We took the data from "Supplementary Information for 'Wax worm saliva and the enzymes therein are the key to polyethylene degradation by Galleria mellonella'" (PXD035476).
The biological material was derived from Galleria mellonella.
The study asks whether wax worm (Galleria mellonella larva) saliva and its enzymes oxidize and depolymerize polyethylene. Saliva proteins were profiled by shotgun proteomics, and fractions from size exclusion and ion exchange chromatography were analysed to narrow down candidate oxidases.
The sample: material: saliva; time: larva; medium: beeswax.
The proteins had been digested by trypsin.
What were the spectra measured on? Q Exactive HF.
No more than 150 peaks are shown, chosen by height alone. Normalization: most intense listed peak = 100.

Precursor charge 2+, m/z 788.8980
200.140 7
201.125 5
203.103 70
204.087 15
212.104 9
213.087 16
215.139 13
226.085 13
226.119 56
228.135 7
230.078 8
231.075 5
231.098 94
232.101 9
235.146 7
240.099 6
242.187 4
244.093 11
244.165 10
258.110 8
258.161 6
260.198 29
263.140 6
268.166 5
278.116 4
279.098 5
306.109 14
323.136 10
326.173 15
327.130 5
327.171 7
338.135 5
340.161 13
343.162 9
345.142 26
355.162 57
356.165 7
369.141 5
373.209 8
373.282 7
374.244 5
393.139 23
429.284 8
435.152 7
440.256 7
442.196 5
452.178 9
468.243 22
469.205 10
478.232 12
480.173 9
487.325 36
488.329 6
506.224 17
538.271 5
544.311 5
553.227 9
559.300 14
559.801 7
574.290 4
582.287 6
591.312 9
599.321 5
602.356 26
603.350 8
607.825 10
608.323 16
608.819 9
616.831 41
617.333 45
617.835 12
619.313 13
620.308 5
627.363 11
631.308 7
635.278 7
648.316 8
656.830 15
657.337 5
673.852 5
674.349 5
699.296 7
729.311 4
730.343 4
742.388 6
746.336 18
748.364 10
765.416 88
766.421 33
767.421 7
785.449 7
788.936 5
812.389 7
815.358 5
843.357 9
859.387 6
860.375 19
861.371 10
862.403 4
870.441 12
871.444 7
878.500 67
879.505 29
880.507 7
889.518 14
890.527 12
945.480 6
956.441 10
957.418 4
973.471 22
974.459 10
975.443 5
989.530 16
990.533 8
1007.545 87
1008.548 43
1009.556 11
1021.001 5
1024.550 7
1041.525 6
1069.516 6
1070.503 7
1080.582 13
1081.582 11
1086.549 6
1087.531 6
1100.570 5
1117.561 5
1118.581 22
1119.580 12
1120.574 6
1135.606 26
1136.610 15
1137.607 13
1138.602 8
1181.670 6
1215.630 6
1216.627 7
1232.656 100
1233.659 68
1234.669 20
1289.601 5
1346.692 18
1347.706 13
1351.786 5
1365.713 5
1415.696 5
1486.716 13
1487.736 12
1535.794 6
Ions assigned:
mz,ion
260.198,y2
373.282,y3
487.325,y4
602.356,y5
765.416,y6
878.500,y7
1007.545,y8
1135.606,y9
1232.656,y10
616.831,y10(2+)
1346.692,y11
673.852,y11(2+)
231.098,b2
345.142,b3
442.196,b4
699.296,b6
975.443,b8
242.187,y2-H2O
989.530,y8-H2O
1118.581,y9-NH3
559.300,y9-H2O(2+)
1215.630,y10-NH3
607.825,y10-H2O(2+)
608.323,y10-NH3(2+)
213.087,b2-H2O
327.130,b3-H2O
553.227,b5-NH3
203.103,a2
200.140,internal NI-CO
212.104,internal NP
226.085,internal EN-H2O
226.119,internal PQ
228.135,internal NI
230.078,internal DN
240.099,internal QE-H2O
244.093,internal EN
258.110,internal QE
279.098,internal YD
340.161,internal NPQ
343.162,internal DNI
355.162,internal PQE
393.139,internal YDN
468.243,internal PQEI
469.205,internal ENPQ
506.224,internal IYDN
631.308,internal PQEIY
746.336,internal PQEIYD
232.101,b2+i
356.165,internal PQE+i
488.329,y4+i
559.801,y9-H2O(2+)+i
608.819,y10-NH3(2+)+i
617.333,y10(2+)+i
617.835,y10(2+)+2i
674.349,y11(2+)+i
766.421,y6+i
767.421,y6+2i
879.505,y7+i
880.507,y7+2i
990.533,y8-H2O+i
1008.548,y8+i
1009.556,y8+2i
1119.580,y9-NH3+i
1120.574,y9-NH3+2i
1136.610,y9+i
1137.607,y9+2i
1138.602,y9+3i
1216.627,y10-NH3+i
1233.659,y10+i
1234.669,y10+2i
1347.706,y11+i
Proposed peptides: {"TENPQEIYDNILK": "99%"}
PTMs: none
Error: +2.2 ppm
From protein: Apolipophorin isoform X1 (LOC113521068, A0A6J1X726)
Observed mass: 1575.781 Da
Residues the ladder does not order: T1-E2, L12-K13